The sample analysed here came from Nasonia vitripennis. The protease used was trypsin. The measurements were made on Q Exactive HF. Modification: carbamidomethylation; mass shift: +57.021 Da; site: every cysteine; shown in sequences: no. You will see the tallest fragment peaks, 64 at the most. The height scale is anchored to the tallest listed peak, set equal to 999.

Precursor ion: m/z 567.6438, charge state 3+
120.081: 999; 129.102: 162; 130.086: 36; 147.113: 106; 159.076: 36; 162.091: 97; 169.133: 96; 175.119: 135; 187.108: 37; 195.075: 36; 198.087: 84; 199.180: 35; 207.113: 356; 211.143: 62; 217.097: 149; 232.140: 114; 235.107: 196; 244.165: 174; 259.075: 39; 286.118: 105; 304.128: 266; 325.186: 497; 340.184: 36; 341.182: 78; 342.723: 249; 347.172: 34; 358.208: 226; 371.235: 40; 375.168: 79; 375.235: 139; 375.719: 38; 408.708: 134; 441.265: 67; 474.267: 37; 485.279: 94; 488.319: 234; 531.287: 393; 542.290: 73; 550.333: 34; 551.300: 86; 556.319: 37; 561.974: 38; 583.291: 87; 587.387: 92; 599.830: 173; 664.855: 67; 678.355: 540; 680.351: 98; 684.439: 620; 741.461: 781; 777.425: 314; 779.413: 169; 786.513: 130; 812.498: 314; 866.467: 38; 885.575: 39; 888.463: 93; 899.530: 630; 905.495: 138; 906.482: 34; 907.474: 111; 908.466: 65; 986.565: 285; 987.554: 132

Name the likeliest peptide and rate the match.
QM[Oxidation]VKPPVQVFGLEGR - near certain, 99%

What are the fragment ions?
120.08 → imm(F)
175.12 → y1+
232.14 → y2+
259.08 → b2-NH3+
325.19 → internal PVQ
340.18 → b6-H2O++
347.17 → a3+
375.17 → b3+
474.27 → y4+
531.29 → y5+
551.30 → y10++
583.29 → b5-NH3+
599.83 → y11++
678.36 → y6+
777.43 → y7+
779.41 → b7-NH3+
888.46 → y8-NH3+
906.48 → b8-H2O+
907.47 → b8-NH3+

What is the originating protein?
Oligomycin sensitivity conferral protein (100117146, A0A7M6UP33), residues 21 to 35.

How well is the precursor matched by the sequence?
The theoretical m/z is 567.6433, which gives an error of +0.9 ppm.